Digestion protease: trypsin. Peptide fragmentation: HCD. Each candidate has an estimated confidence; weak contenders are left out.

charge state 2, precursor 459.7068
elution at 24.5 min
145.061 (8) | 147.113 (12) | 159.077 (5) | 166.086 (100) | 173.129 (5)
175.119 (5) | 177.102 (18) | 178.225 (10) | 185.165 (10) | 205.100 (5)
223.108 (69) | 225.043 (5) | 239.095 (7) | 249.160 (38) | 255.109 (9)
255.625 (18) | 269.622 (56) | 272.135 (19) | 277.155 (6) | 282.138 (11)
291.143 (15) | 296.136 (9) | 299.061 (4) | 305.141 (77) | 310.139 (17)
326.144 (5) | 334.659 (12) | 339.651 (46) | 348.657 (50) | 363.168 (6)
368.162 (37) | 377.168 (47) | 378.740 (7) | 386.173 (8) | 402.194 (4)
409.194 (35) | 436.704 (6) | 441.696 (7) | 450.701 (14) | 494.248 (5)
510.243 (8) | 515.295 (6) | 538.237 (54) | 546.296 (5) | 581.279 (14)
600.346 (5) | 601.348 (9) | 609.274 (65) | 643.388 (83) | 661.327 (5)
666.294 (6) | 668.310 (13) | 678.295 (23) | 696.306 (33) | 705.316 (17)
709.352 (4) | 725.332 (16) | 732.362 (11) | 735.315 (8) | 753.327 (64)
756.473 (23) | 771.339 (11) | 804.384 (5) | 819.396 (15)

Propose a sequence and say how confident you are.
1) DRHEASGF | 99%

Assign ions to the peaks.
145.061 int(SG)
159.077 int(AS)
166.086 y1
223.108 y2
255.109 b2-NH3
269.622 b4²⁺
272.135 b2
296.136 b5-H2O²⁺
305.141 b5²⁺
310.139 y3
339.651 b6-H2O²⁺
348.657 b6²⁺
363.168 y4-H2O
368.162 b7-H2O²⁺
377.168 b7²⁺
402.194 y7²⁺
409.194 b3
450.701 parent-H2O²⁺
494.248 int(RHEA)
510.243 a4
538.237 b4
581.279 a5
609.274 b5
668.310 a6
678.295 b6-H2O
696.306 b6
725.332 a7
735.315 b7-H2O
753.327 b7

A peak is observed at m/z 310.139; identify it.
That peak, m/z 310.139, is y3: the last 3 residues (SGF), charge 1+.

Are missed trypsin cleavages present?
1, located after R2.